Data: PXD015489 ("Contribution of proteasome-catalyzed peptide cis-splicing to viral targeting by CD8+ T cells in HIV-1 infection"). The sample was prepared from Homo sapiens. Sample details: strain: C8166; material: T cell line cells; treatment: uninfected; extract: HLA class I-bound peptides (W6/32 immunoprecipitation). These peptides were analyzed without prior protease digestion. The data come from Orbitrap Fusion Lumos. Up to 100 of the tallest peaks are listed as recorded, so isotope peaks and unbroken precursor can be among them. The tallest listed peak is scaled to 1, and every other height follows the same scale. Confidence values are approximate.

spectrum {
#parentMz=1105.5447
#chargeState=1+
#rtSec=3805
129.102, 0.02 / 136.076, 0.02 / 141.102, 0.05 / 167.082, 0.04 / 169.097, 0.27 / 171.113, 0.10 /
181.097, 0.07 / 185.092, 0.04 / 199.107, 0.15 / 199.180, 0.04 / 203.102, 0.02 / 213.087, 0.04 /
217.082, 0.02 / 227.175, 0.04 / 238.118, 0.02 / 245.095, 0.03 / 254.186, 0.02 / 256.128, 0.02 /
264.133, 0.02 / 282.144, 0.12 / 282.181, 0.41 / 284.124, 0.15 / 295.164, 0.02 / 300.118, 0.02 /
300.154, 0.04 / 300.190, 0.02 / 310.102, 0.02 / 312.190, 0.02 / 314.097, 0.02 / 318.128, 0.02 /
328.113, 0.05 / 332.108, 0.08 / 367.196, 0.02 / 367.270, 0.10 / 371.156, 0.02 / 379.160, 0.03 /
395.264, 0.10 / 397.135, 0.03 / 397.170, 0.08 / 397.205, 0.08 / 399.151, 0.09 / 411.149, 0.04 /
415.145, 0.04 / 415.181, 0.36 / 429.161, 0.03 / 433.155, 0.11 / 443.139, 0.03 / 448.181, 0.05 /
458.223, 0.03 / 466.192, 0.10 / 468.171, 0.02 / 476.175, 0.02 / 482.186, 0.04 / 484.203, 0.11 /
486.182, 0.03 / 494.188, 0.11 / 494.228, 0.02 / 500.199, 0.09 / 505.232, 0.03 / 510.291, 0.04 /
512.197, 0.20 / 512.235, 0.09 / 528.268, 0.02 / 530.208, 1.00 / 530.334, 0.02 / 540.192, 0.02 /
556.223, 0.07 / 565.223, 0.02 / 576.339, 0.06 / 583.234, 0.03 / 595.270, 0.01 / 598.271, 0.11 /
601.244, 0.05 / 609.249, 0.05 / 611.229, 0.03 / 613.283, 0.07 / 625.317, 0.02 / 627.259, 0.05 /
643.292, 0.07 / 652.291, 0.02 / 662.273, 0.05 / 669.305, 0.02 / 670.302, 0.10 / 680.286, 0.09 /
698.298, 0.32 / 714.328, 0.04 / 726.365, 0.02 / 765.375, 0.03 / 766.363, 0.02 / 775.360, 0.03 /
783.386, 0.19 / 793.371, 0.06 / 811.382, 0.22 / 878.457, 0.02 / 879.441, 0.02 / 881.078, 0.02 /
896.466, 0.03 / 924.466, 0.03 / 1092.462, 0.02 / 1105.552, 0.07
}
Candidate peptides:
  PTTDDPALLY | 0.99
PTMs: none
Elemental formula: C50H76N10O18
Precursor mass error: +3.2 ppm
Share of listed intensity explained: 59%
From protein: Membrane progestin receptor alpha (PAQR7, Q86WK9)
Residues: 231-240
Precursor neutral mass: 1104.537 Da
Residues the ladder does not order: P1-T2
Ions assigned: 295.164 (y2); 576.339 (y5); 199.107 (b2); 300.154 (b3); 415.181 (b4); 530.208 (b5); 627.259 (b6); 698.298 (b7); 811.382 (b8); 924.466 (b9); 512.197 (b5-H2O); 609.249 (b6-H2O); 680.286 (b7-H2O); 793.371 (b8-H2O); 171.113 (a2); 670.302 (a7); 783.386 (a8); 896.466 (a9); 282.181 (PAL internal); 284.124 (DPA internal); 300.118 (TTD-H2O internal); 314.097 (TDD-H2O internal); 318.128 (TTD internal); 328.113 (DDP internal); 332.108 (TDD internal); 395.264 (PALL internal); 397.205 (DPAL internal); 399.151 (DDPA internal); 429.161 (TDDP internal); 433.155 (TTDD internal); 136.076 (immonium Y)